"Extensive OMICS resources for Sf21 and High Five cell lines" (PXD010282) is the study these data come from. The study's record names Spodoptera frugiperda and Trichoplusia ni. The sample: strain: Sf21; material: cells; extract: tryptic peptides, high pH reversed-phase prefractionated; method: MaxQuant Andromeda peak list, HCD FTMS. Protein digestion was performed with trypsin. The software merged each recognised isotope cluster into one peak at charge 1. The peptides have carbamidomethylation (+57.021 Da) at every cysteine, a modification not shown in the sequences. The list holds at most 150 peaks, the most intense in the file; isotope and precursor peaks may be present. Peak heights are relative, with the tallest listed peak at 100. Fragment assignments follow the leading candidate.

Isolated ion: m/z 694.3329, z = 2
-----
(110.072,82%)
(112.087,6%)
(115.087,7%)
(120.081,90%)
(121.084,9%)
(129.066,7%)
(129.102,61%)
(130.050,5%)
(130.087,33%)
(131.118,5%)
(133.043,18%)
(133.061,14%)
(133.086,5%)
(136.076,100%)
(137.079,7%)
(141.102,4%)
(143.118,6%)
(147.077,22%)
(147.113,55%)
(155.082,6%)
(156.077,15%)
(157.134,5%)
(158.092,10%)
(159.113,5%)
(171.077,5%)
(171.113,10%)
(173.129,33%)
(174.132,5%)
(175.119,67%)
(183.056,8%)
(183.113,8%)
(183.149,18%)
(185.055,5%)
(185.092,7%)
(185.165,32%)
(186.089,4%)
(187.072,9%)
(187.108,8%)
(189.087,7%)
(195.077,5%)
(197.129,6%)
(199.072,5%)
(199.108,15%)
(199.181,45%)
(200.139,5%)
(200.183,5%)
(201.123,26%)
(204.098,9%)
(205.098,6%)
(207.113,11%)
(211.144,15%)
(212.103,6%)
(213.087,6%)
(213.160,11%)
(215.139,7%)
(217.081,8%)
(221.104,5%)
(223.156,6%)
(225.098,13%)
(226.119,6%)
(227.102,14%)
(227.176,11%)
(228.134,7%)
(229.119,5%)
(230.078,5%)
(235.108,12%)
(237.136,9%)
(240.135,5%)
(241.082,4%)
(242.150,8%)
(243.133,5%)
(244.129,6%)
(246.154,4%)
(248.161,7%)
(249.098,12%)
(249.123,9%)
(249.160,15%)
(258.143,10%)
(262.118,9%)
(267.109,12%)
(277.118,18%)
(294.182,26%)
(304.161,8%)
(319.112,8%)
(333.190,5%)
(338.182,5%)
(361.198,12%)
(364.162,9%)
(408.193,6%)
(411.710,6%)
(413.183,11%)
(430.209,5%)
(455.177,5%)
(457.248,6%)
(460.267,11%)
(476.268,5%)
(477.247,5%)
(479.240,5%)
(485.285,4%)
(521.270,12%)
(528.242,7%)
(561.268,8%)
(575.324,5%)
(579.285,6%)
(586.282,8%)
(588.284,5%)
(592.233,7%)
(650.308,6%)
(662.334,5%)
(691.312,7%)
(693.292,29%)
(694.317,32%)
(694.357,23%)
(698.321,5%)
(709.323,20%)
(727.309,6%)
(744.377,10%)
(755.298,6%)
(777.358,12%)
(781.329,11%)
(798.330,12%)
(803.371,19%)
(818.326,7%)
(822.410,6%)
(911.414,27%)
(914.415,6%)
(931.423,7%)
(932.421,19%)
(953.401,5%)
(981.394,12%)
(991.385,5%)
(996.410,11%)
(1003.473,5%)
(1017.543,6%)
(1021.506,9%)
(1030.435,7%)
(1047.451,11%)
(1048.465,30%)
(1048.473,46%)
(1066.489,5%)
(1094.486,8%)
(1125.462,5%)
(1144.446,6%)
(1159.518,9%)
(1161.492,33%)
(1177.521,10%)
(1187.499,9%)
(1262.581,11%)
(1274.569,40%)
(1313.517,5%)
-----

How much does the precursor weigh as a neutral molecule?
Neutral mass: 1386.651 Da; formula: (m/z − 1.00728) × 2.

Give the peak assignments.
175.119,y1
199.181,a2
1274.569,y10
1161.492,y9
932.421,y7
361.198,y2
227.176,b2
460.267,y3
1047.451,y8
158.092,y1-17
112.087,R-17 immonium
914.415,y7-18
200.183,a2 13C

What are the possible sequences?
ILNDENNDVWR
Conf.: very high
Competing matches: none in contention

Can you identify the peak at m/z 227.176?
The peak at m/z 227.176 is b2: the first 2 residues (IL), charge 1+.